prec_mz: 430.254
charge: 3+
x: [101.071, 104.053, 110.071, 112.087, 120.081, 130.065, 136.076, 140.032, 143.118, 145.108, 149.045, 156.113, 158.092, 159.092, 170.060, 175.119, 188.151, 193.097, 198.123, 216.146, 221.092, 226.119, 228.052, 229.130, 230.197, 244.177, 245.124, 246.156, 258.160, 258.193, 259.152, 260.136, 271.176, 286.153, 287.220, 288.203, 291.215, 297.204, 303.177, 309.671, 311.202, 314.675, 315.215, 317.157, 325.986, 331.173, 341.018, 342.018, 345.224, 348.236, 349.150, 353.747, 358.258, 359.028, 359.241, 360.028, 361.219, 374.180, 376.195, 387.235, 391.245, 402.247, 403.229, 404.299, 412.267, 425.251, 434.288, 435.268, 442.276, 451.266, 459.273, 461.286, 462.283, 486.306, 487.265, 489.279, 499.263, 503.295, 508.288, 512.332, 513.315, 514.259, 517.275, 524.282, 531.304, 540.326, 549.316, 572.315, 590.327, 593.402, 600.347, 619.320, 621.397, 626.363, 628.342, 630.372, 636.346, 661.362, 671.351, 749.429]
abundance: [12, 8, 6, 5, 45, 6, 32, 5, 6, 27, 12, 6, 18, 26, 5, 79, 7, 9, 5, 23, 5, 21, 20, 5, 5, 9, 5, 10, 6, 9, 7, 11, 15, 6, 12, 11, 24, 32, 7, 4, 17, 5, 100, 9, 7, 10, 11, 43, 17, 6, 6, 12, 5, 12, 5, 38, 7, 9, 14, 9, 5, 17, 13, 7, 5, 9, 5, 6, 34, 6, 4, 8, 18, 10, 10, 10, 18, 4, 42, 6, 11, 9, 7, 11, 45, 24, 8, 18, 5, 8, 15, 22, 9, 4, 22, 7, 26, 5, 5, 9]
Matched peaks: 175.119: y1, 288.203: y2, 451.266: y3, 508.288: y4, 636.346: y5, 749.429: y6, 216.146: b1, 315.215: b2, 412.267: b3, 540.326: b4, 158.092: y1-NH3, 271.176: y2-NH3, 619.320: y5-NH3, 297.204: b2-H2O, 188.151: a1, 287.220: a2, 512.332: a4, 349.150: int. QGY, 524.282: int. PQLQG, 101.071: imm Q, 112.087: imm R-NH3, 136.076: imm Y, 145.108: tag ion
Best hit: [iTRAQ4plex]-AVPQLQGYLR
Confidence: firm
Runners-up: n/a
Monoisotopic mass: 1287.7421 Da
Bonds covered: 9 of 9
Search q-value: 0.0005
Source protein: Large ribosomal subunit protein eL6 (Rpl6, P47911)
Residues: 271-280
Precursor neutral mass: 1287.740 Da
Residues the ladder does not order: none

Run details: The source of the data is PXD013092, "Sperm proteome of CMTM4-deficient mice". Sample from Mus musculus. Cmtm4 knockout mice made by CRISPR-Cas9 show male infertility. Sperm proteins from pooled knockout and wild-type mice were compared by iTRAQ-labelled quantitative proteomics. The sample: material: sperm; itraq mix: Cmtm4 knockout and wild type. Digestion of the proteins employed trypsin. The mass spectrometer used for acquisition was Q Exactive.